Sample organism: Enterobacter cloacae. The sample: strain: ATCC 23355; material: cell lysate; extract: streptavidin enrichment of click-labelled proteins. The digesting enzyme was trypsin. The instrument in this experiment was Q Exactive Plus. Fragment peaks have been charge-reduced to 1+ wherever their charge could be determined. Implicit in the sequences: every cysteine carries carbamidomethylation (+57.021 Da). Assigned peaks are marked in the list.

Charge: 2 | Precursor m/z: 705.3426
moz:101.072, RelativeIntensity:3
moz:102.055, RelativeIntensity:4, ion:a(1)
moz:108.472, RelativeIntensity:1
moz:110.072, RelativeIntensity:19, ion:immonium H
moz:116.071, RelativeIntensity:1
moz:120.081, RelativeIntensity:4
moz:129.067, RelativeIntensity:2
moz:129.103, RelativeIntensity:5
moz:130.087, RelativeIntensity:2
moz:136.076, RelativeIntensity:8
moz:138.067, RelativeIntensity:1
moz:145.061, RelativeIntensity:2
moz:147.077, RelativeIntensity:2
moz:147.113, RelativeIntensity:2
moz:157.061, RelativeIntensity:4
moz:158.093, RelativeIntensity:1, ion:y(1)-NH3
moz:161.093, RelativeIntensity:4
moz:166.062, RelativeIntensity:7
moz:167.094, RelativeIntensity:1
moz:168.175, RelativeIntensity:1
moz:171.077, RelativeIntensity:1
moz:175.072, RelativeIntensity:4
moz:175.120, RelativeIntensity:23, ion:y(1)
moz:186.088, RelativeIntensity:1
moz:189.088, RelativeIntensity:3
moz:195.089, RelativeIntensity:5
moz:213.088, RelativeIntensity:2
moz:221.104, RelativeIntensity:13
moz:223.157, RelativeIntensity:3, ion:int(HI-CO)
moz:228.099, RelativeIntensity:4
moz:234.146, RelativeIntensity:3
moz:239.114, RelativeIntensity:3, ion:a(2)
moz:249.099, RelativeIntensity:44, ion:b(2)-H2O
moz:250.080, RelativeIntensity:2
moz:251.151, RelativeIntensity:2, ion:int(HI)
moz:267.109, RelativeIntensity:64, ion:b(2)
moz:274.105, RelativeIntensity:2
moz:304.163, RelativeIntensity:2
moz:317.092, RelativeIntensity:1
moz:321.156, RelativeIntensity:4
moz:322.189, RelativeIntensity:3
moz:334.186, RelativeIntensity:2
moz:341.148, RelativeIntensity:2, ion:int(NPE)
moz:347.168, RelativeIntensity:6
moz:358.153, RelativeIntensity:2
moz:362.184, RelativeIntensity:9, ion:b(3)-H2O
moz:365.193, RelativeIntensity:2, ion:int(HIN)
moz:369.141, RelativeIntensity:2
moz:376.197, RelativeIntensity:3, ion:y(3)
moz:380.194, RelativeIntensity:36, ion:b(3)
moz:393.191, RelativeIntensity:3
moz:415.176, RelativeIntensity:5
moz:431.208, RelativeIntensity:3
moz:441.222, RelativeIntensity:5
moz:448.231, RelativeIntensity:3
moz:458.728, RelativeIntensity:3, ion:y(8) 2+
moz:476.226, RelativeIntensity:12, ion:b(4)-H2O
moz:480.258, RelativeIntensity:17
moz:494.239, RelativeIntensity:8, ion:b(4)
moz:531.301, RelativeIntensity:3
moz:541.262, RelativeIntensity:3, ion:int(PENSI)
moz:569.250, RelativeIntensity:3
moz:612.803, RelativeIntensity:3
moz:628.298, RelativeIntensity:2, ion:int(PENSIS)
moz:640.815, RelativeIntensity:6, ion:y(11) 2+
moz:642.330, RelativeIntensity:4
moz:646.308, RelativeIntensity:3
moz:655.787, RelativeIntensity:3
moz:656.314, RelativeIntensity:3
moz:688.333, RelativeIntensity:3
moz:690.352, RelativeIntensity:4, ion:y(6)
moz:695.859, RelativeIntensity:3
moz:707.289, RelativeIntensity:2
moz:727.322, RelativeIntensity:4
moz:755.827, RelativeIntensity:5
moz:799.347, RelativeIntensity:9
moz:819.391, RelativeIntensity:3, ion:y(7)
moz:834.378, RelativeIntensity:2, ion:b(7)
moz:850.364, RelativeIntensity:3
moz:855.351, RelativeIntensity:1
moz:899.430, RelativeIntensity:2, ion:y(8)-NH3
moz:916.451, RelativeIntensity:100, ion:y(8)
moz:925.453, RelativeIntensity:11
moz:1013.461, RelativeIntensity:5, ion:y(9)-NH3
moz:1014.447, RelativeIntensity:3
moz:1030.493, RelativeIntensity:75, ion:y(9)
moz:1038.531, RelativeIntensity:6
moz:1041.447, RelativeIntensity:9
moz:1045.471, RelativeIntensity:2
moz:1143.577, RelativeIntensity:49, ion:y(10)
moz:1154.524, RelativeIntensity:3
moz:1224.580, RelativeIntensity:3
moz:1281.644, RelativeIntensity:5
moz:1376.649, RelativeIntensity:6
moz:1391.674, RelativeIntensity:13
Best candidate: EHINPENSISNR
Confidence: confident, 99%
Modified residues: none
Monoisotopic mass: 1408.6695 Da
Share of listed intensity explained: 65%
Bond coverage: 9 of 11
Observed mass: 1408.671 Da
Order not shown by the fragments: S8-I9, S10-N11